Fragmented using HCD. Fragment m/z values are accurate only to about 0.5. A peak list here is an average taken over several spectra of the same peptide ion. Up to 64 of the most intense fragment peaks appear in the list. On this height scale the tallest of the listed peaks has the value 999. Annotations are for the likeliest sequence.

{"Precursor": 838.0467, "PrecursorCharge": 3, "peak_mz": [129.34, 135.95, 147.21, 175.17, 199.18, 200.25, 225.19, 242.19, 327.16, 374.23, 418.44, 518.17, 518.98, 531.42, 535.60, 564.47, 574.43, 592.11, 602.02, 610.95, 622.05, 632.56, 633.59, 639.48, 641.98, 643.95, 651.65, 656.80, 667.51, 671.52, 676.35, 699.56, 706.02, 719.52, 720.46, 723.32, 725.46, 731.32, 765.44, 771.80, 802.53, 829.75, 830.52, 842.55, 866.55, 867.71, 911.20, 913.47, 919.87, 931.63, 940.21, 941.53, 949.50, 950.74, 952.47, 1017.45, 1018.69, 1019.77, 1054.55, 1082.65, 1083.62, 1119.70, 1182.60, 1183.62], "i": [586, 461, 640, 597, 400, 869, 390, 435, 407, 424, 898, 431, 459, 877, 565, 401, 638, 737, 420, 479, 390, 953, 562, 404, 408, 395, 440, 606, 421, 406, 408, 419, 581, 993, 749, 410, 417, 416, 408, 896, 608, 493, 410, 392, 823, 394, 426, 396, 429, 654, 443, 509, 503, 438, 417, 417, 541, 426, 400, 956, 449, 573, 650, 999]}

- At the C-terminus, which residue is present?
  R = arginine.

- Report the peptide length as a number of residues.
  Residue count: 22.

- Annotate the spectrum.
  175.17 is y1, 418.44 is y4, 531.42 is y5, 632.56 is y6, 719.52 is y7, 866.55 is y8, 1082.65 is y10, 1183.62 is y11, 242.19 is b2, 1054.55 is b9, 1182.60 is b10, 867.71 is y8 M+1, 1083.62 is y10 M+1

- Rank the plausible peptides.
  - LQDTQHSEDQFTSEM(+15.99)STLGSVR, 0.99

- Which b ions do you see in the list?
  b2, b9 and b10.